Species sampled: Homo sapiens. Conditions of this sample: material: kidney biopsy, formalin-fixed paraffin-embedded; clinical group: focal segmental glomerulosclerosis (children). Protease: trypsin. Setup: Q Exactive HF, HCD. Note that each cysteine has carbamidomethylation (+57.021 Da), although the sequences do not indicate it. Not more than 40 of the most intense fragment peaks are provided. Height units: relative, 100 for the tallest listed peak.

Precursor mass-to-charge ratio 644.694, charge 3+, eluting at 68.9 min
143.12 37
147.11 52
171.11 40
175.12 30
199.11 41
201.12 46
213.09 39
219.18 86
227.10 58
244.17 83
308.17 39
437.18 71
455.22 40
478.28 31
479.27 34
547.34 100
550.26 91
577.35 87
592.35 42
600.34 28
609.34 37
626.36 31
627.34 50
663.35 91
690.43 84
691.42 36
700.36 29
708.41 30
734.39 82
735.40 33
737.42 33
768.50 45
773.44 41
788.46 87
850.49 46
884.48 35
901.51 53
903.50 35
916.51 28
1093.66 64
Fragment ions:
mz,ion
147.11,y1
773.44,y7
901.51,y8
437.18,b4
550.26,b5
663.35,b6
734.39,b7
884.48,y8-NH3
626.36,y12-H2O++
Sequence: [Formyl]-GHVDILAPTVQELAALEK
Assignment confidence: about even, 40%